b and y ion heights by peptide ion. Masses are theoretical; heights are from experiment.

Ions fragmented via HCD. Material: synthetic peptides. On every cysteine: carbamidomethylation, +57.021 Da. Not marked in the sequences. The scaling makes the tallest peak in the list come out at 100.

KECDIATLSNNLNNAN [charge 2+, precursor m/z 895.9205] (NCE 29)
{133.061, 21} (y(1));
{204.098, 23} (y(2));
{258.145, 8} (b(2));
{318.141, 27} (y(3));
{418.175, 13} (b(3));
{432.184, 31} (y(4));
{509.747, 3} (b(9)^2+);
{533.202, 42} (b(4));
{545.268, 10} (y(5));
{566.769, 2} (b(10)^2+);
{623.790, 32} (b(11)^2+);
{646.286, 79} (b(5));
{659.311, 8} (y(6));
{680.332, 27} (b(12)^2+);
{717.324, 87} (b(6));
{737.354, 12} (b(13)^2+);
{773.354, 11} (y(7));
{794.375, 23} (b(14)^2+);
{818.371, 67} (b(7));
{829.894, 71} (b(15)^2+);
{860.386, 17} (y(8));
{931.455, 100} (b(8));
{973.470, 7} (y(9));
{1018.487, 25} (b(9));
{1074.517, 6} (y(10));
{1132.530, 15} (b(10));
{1145.555, 3} (y(11));
{1246.573, 24} (b(11));
{1359.657, 17} (b(12));
{1473.700, 3} (b(13))

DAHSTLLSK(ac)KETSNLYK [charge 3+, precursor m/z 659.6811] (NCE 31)
{147.113, 86} (y(1));
{187.071, 8} (b(2));
{310.176, 53} (y(2));
{324.130, 65} (b(3));
{411.162, 10} (b(4));
{491.764, 11} (y(8)^2+);
{512.210, 10} (b(5));
{576.817, 12} (y(9)^2+);
{620.333, 39} (y(10)^2+);
{624.335, 16} (y(5));
{625.294, 36} (b(6));
{676.875, 30} (y(11)^2+);
{725.383, 43} (y(6));
{738.378, 50} (b(7));
{777.892, 11} (b(14)^2+);
{783.940, 39} (y(13)^2+);
{825.410, 13} (b(8));
{827.457, 96} (y(14)^2+);
{834.434, 12} (b(15)^2+);
{854.425, 100} (y(7));
{982.520, 47} (y(8));
{1239.658, 32} (y(10))

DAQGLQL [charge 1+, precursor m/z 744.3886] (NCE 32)
{187.071, 16} (b(2));
{260.160, 26} (y(2));
{315.130, 28} (b(3));
{372.151, 100} (b(4));
{485.235, 19} (b(5));
{613.294, 5} (b(6))

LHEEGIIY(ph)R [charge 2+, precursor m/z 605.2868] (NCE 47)
{175.119, 71} (y(1));
{251.150, 100} (b(2));
{380.193, 11} (b(3));
{418.149, 15} (y(2));
{531.233, 17} (y(3));
{566.257, 4} (b(5));
{644.317, 5} (y(4));
{701.338, 32} (y(5));
{830.381, 12} (y(6));
{959.423, 10} (y(7))

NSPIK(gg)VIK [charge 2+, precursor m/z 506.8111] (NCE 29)
{147.113, 20} (y(1));
{202.082, 29} (b(2));
{260.197, 8} (y(2));
{299.135, 4} (b(3));
{359.265, 8} (y(3));
{406.274, 100} (y(6)^2+);
{449.790, 15} (y(7)^2+);
{601.403, 23} (y(4));
{654.357, 1} (b(5));
{714.487, 15} (y(5));
{753.425, 3} (b(6));
{811.540, 98} (y(6));
{898.572, 5} (y(7))

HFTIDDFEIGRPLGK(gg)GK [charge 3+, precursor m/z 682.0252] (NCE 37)
{147.113, 14} (y(1));
{204.134, 20} (y(2));
{285.135, 100} (b(2));
{386.182, 5} (b(3));
{446.272, 9} (y(3));
{499.266, 3} (b(4));
{503.294, 13} (y(4));
{520.322, 8} (y(9)^2+);
{584.844, 5} (y(10)^2+);
{658.378, 11} (y(11)^2+);
{713.430, 19} (y(6));
{715.891, 6} (y(12)^2+);
{729.320, 10} (b(6));
{773.405, 11} (y(13)^2+);
{829.947, 5} (y(14)^2+);
{869.532, 14} (y(7));
{880.471, 8} (y(15)^2+);
{926.553, 44} (y(8));
{954.005, 5} (y(16)^2+);
{1005.431, 6} (b(8));
{1039.637, 23} (y(9));
{1168.680, 25} (y(10));
{1315.748, 14} (y(11));
{1430.775, 11} (y(12));
{1545.802, 17} (y(13))

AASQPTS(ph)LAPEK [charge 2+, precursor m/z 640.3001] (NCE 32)
{143.081, 42} (b(2));
{147.113, 28} (y(1));
{230.114, 13} (b(3));
{276.155, 6} (y(2));
{358.172, 7} (b(4));
{373.208, 85} (y(3));
{444.245, 27} (y(4));
{461.718, 30} (y(8)^2+);
{557.329, 10} (y(5));
{724.328, 6} (y(6));
{922.428, 100} (y(8));
{1137.519, 5} (y(10))

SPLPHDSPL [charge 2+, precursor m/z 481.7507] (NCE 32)
{132.102, 1} (y(1));
{185.092, 44} (b(2));
{229.155, 100} (y(2));
{298.176, 11} (b(3));
{316.187, 8} (y(3));
{324.161, 19} (b(6)^2+);
{367.677, 13} (b(7)^2+);
{395.229, 2} (b(4));
{416.203, 5} (b(8)^2+);
{438.235, 15} (y(8)^2+);
{568.273, 17} (y(5));
{647.315, 34} (b(6));
{665.325, 58} (y(6));
{734.347, 30} (b(7));
{778.409, 20} (y(7));
{875.462, 3} (y(8))

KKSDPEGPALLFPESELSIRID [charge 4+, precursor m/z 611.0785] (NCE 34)
{129.102, 19} (b(2)^2+);
{134.045, 8} (y(1));
{229.122, 3} (b(6)^3+);
{247.129, 6} (y(2));
{257.197, 2} (b(2));
{302.177, 3} (y(5)^2+);
{358.719, 5} (y(6)^2+);
{371.690, 1} (b(7)^2+);
{403.230, 17} (y(3));
{420.217, 2} (b(8)^2+);
{455.735, 10} (b(9)^2+);
{459.256, 9} (b(4));
{466.756, 1} (y(8)^2+);
{512.277, 36} (b(10)^2+);
{516.314, 26} (y(4));
{568.819, 47} (b(11)^2+);
{579.804, 25} (y(10)^2+);
{603.346, 100} (y(5));
{642.353, 66} (b(12)^2+);
{653.338, 4} (y(11)^2+);
{685.352, 7} (b(6));
{690.880, 6} (b(13)^2+);
{716.430, 48} (y(6));
{742.373, 7} (b(7));
{755.401, 9} (b(14)^2+);
{798.917, 6} (b(15)^2+);
{845.473, 11} (y(7));
{863.438, 9} (b(16)^2+);
{910.463, 4} (b(9));
{932.505, 26} (y(8));
{1023.547, 7} (b(10));
{1061.547, 6} (y(9));
{1136.631, 8} (b(11));
{1158.600, 8} (y(10));
{1283.699, 8} (b(12))

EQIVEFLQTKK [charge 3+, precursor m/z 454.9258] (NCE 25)
{147.113, 4} (y(1));
{252.661, 1} (y(4)^2+);
{258.108, 6} (b(2));
{275.208, 2} (y(2));
{309.203, 5} (y(5)^2+);
{371.193, 1} (b(3));
{376.255, 6} (y(3));
{382.737, 20} (y(6)^2+);
{447.258, 48} (y(7)^2+);
{496.792, 100} (y(8)^2+);
{504.314, 12} (y(4));
{553.334, 80} (y(9)^2+);
{599.304, 2} (b(5));
{617.398, 9} (y(5));
{746.372, 2} (b(6));
{764.466, 15} (y(6));
{893.509, 15} (y(7));
{992.578, 3} (y(8))

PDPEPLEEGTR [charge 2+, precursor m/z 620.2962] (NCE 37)
{175.119, 6} (y(1));
{213.087, 26} (b(2));
{310.140, 1} (b(3));
{333.188, 12} (y(3));
{401.209, 19} (y(7)^2+);
{439.182, 2} (b(4));
{462.231, 13} (y(4));
{591.273, 15} (y(5));
{704.357, 12} (y(6));
{801.410, 100} (y(7));
{930.453, 10} (y(8));
{1027.505, 36} (y(9));
{1142.532, 1} (y(10))

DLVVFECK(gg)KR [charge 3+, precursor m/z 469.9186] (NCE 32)
{175.119, 11} (y(1));
{229.118, 40} (b(2));
{303.214, 6} (y(2));
{328.187, 7} (b(3));
{353.195, 9} (y(4)^2+);
{417.716, 16} (y(5)^2+);
{491.250, 100} (y(6)^2+);
{540.785, 83} (y(7)^2+);
{545.352, 8} (y(3));
{590.319, 55} (y(8)^2+);
{705.382, 27} (y(4));
{834.425, 37} (y(5));
{981.493, 44} (y(6));
{1080.562, 3} (y(7))

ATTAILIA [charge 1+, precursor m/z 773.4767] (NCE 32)
{173.092, 12} (b(2));
{203.139, 11} (y(2));
{274.140, 17} (b(3));
{345.177, 93} (b(4));
{458.261, 100} (b(5));
{571.345, 32} (b(6))